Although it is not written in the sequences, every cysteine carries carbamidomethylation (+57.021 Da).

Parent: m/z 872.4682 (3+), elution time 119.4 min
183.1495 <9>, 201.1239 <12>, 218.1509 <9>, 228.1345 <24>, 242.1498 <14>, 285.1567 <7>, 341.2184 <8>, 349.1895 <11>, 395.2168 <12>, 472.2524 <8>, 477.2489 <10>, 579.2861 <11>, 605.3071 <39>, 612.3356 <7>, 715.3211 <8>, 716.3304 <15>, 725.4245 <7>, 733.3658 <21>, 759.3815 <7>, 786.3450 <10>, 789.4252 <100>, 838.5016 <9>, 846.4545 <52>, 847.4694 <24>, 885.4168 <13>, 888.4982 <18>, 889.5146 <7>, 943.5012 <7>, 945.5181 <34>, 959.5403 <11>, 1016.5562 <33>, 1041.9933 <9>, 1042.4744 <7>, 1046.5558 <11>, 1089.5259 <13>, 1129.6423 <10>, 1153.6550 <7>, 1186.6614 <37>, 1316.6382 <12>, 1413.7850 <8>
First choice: VQEGDSVAVFGLGGIGLAVIQGAQMAK
Estimated confidence: 99%
Alternatives: none close
Mass error: +1.5 ppm
Share of listed intensity explained: 56%
Backbone bonds with an ion: 15 of 26
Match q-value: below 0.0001
From protein: S-(hydroxymethyl)glutathione dehydrogenase (MXAN_7094, Q1CWL6)
Organism: Myxococcus xanthus
Precursor neutral mass: 2614.383 Da
Labelled peaks: y2-NH3 = 201.1239 | y2 = 218.1509 | b2 = 228.1345 | internal-IQ = 242.1498 | internal-GLGG = 285.1567 | internal-VIQ = 341.2184 | y3 = 349.1895 | y4 = 477.2489 | y6 = 605.3071 | b7 = 715.3211 | y7-NH3 = 716.3304 | y7 = 733.3658 | y8 = 846.4545 | y9 = 945.5181 | y10 = 1016.5562 | b11 = 1089.5259 | y11 = 1129.6423 | y12 = 1186.6614 | b14 = 1316.6382 | y15 = 1413.7850

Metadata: Origin (species): Myxococcus xanthus DK 1622. Sample details: strain: DK1622 derivative. Digestion of the proteins employed trypsin. MS used: Q Exactive.